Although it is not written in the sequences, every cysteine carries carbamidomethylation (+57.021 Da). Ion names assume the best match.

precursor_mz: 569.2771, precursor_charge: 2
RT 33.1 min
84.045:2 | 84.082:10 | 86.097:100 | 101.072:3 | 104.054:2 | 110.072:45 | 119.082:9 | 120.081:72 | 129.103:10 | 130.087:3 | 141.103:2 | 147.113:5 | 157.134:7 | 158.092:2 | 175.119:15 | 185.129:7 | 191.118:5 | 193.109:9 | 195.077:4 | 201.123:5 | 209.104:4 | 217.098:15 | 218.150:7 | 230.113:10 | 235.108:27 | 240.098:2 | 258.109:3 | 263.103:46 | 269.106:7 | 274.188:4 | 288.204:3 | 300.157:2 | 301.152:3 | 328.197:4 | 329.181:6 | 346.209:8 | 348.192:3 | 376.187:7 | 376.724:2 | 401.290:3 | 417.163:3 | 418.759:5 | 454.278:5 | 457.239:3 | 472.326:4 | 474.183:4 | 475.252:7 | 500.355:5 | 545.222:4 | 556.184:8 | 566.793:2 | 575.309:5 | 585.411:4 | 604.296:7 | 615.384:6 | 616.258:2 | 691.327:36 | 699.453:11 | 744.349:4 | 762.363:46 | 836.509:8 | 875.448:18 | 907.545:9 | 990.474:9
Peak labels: 147.113 y1, 218.150 y2, 346.209 y3, 475.252 y4, 604.296 y5, 691.327 y6, 762.363 y7, 875.448 y8, 990.474 y9, 263.103 b2, 376.187 b3, 129.103 y1-H2O, 130.087 y1-NH3, 201.123 y2-NH3, 328.197 y3-H2O, 329.181 y3-NH3, 457.239 y4-H2O, 744.349 y7-H2O, 235.108 a2, 348.192 a3, 157.134 int(IA-CO), 185.129 int(IA), 230.113 int(EQ-CO), 240.098 int(EQ-H2O), 258.109 int(EQ), 300.157 int(DIA), 417.163 int(ASEE), 474.183 int(SEEQ), 84.045 imm(E-H2O), 84.082 imm(K-NH3), 86.097 imm(L/I), 101.072 imm(Q), 120.081 imm(F)
Ranked matches:
1. FDIASEEQAK | very high
Modified residues: none; Theoretical neutral mass: 1136.5350 Da; Precursor error: +4.1 ppm; Explained intensity: 69%; Source protein: DNA topoisomerase 1 (topA, A1AZS7); Protein positions: 221-230; Precursor neutral mass: 1136.540 Da; Stretches of unproven order: none

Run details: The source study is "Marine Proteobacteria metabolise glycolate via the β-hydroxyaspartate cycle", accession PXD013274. Sample origin: Paracoccus denitrificans PD1222. Experimental condition: strain: PD1222; material: cells; time: mid-exponential phase; extract: SDS lysate, tryptic peptides (SP3). The protein sample was treated with trypsin for digestion. The instrument was Q Exactive.